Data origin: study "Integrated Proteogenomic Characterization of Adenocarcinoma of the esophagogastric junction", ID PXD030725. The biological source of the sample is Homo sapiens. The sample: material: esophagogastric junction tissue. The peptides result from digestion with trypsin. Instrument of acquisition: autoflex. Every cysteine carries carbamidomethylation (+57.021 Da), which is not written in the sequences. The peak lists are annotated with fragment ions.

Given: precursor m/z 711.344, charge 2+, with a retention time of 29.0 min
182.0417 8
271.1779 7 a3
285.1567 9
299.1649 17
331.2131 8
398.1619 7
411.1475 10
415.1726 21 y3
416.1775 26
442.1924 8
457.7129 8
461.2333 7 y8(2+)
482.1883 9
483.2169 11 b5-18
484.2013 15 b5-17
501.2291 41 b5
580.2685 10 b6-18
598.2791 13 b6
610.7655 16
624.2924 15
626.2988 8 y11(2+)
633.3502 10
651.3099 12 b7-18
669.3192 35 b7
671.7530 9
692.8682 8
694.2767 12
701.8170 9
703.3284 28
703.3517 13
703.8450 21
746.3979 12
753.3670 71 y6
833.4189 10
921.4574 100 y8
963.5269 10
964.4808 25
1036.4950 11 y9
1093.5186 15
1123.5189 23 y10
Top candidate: LGQSDPAPLQHQM
Match confidence: 99%
Could also be: -
Mods: none; Molecular formula: C60H96N18O20S; Share of listed intensity explained: 54%; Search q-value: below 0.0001; Residues the ladder does not order: L1-G2, P8-Q10, H11-M13